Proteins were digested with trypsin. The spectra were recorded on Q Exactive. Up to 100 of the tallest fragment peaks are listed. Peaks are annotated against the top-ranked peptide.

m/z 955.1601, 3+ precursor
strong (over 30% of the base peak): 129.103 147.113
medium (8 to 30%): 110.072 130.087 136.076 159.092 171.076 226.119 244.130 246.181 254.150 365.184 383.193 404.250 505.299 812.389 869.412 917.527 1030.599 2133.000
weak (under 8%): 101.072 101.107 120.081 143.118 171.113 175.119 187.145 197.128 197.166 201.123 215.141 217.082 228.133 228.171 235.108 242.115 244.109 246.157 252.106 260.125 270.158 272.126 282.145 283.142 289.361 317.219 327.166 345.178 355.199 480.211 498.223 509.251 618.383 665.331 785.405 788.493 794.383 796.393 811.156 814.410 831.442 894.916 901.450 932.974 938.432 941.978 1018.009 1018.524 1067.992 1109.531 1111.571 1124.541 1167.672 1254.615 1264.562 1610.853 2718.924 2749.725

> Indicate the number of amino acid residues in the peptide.
Residue count: 27.

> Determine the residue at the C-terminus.
Residue: lysine (K).

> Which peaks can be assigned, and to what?
147.113 y(1) +K | 246.181 y(2) +V | 317.219 y(3) +A | 404.250 y(4) +S | 505.299 y(5) +T | 618.383 y(6) +I | 788.493 y(8) +GI | 917.527 y(9) +E | 1167.672 y(11) +HL | 1610.853 y(15) | 282.145 b(3) +(pyro)-QGL | 383.193 b(4) +T | 498.223 b(5) +D | 812.389 b(7) +KW | 869.412 b(8) +G | 2133.000 b(20) | 129.103 y(1)-H2O | 130.087 y(1)-NH3 | 228.171 y(2)-H2O | 932.974 y(18)-NH3++ | 365.184 b(4)-H2O | 480.211 b(5)-H2O | 794.383 b(7)-H2O | 254.150 a(3) | 355.199 a(4) | 143.118 internal GL-CO | 171.113 internal GL | 187.145 internal LT-CO | 197.128 internal LT-H2O | 215.141 internal LT | 217.082 internal TD | 228.133 internal GIG | 242.115 internal TSA-H2O | 244.109 internal WG | 244.130 internal DK | 260.125 internal TSA | 272.126 internal GVD | 327.166 internal TDK-H2O | 345.178 internal TDK | 101.072 imm Q | 101.107 imm K | 110.072 imm H | 159.092 imm W

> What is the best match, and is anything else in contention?
(pyro)-QGLTDKWGIGVDSNQNHLEGIITSAVK
How sure: confident
Competing matches: none